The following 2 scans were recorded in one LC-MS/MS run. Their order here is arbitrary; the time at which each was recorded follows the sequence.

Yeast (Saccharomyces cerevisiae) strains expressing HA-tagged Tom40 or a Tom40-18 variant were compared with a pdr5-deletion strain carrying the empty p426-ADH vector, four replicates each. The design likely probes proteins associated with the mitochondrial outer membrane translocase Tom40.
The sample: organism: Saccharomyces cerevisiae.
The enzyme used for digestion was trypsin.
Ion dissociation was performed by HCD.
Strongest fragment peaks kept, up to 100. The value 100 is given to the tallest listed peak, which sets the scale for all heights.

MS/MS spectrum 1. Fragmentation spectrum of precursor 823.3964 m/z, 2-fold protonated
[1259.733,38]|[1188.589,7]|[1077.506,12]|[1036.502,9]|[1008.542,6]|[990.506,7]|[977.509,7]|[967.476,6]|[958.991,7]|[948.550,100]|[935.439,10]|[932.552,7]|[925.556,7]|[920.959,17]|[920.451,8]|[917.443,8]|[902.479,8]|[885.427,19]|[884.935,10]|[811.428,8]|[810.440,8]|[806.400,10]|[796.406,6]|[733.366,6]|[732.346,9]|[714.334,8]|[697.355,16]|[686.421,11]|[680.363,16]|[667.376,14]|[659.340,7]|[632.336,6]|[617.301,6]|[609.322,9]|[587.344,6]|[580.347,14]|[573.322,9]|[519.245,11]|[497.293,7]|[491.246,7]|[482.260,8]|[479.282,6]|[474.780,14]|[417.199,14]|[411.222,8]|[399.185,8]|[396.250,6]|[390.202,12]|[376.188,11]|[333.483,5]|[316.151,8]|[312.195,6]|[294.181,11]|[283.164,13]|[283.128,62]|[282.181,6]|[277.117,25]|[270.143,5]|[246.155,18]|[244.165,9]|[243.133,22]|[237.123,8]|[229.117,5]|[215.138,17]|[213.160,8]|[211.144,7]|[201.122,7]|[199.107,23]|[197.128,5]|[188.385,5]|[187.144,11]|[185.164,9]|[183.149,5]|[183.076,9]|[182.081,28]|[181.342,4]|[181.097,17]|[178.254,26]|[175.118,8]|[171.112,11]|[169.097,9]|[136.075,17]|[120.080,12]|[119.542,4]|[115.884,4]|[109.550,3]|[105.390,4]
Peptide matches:
* LEFELTDSLSDITY [very strong]
Fragment matches:
- y2, 283.13
- y1, 182.08
- b2, 243.13
- imm Y, 136.08
- a2, 215.14
- int. LTDS, 417.20
- imm F, 120.08
- b3, 390.20
- b4, 519.25
- b8, 935.44
- int. DSL, 316.15
- a4, 491.25
- b5, 632.34
- b6, 733.37
RT (min): 109.3

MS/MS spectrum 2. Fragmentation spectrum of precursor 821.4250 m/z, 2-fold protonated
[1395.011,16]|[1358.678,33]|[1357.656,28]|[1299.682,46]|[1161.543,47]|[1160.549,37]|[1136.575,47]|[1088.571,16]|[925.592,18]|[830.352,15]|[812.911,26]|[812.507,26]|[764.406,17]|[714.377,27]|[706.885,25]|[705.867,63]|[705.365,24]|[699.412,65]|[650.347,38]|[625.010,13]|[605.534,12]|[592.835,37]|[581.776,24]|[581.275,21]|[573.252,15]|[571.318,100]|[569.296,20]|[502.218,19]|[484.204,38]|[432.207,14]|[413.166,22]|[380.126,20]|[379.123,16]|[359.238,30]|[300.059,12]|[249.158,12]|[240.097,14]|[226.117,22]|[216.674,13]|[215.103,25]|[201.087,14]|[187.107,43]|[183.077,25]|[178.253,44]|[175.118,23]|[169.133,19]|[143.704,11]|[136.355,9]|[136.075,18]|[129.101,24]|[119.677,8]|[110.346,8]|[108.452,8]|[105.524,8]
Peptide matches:
* DVQN[Deamidated]GSDLIKPDAIR [very strong]
Fragment matches:
- y5, 571.32
- y6, 699.41
- y13-NH3 2+, 705.87
- y12, 1299.68
- a2, 187.11
- y12 2+, 650.35
- y11 2+, 592.84
- y3, 359.24
- y13 2+, 714.38
- p-NH3 2+, 812.91
- y7, 812.51
- b2, 215.10
- y13-H2O 2+, 705.37
- y1, 175.12
- y8, 925.59
- b8, 830.35
RT (min): 74.4